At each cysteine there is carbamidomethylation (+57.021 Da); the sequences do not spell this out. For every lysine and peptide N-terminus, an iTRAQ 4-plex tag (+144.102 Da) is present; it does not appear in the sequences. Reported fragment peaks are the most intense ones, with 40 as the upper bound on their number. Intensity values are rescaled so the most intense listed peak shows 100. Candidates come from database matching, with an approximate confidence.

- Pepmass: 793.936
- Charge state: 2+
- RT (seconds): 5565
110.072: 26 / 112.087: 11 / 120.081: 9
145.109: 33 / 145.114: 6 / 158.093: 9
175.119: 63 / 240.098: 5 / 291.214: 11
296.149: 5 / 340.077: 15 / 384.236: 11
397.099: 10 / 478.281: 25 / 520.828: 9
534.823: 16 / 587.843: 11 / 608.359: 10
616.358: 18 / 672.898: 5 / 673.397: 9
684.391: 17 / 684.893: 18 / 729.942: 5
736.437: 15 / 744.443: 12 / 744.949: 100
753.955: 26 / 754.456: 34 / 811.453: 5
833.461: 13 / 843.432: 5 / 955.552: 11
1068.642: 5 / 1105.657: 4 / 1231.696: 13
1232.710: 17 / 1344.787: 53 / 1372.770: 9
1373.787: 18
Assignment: LGS[+79.9663]KGNQIFVR, 0.99
Modified residues: phosphorylation on S3; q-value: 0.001; From protein: Myelin expression factor 2 (Myef2, Q8C854); Organism: Mus musculus; Measured neutral mass: 1585.857 Da
Fragment matches: imm. R-NH3 at 112.087; imm. F at 120.081; intact tag at 145.109; y1-NH3 at 158.093; y1 at 175.119; b3-H3PO4 at 384.236; b7-H3PO4^2 at 478.281; b8-H3PO4^2 at 534.823; y9-H3PO4^2 at 587.843; b9-H3PO4^2 at 608.359; y10-H3PO4^2 at 616.358; parent-H3PO4^2 at 744.949; y7 at 833.461; b7-H3PO4 at 955.552; b8-H3PO4 at 1068.642; y8 at 1105.657; y10-H3PO4 at 1231.696; y10-H3PO4 iso1 at 1232.710

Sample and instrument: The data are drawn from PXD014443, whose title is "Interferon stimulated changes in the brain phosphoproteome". The analysed material came from Mus musculus. Recorded for this sample: material: primary astrocytes; extract: singly phosphorylated peptides; fraction: 2. Peptides were produced with trypsin as the protease. The measurements were made on Q Exactive.